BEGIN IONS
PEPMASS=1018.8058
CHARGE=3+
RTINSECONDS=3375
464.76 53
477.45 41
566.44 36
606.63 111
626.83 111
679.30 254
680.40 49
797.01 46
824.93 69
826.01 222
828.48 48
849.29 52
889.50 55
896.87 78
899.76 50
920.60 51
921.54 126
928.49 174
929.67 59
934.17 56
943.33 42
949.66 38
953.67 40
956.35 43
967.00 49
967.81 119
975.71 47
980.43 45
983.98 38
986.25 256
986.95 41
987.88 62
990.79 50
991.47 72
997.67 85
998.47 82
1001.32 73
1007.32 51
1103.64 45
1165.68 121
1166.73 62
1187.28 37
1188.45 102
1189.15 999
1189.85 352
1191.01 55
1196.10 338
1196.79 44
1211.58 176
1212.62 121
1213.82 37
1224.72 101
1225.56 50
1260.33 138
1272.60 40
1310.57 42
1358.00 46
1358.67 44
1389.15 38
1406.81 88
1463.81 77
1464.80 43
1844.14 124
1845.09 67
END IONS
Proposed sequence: GLP(+15.99)GPP(+15.99)GAP(+15.99)GPQGFQGPPGEPGEPGGSGP(+15.99)MGPR (doubtful); or GLP(+15.99)GP(+15.99)PGAP(+15.99)GPQGFQGPPGEPGEP(+15.99)GGSGPMGPR (doubtful)
Ion assignments (first sequence): 679.30 b8; 1211.58 y13; 928.49 y10; 1844.14 b20; 1212.62 y13 isotope; 606.63 y13++; 1188.45 y25++; 1406.81 b15; 1463.81 b16; 824.93 y18++; 1845.09 b20 isotope; 929.67 y10 isotope; 464.76 y10++; 680.40 b8 isotope; 1358.00 y29++; 1464.80 b16 isotope

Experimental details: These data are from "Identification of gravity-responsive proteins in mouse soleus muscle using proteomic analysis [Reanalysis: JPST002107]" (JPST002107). organism=Mus musculus. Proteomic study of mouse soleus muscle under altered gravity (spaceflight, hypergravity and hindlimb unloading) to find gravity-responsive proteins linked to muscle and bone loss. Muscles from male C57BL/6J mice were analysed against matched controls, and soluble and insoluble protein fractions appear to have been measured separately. Conditions of this sample: strain: C57BL/6J; material: soleus muscle; treatment: hypergravity. Protein cleavage by trypsin. The mass spectrometer used for acquisition was LTQ Orbitrap Elite. Fragment masses are of low resolution, good to about 0.5 m/z.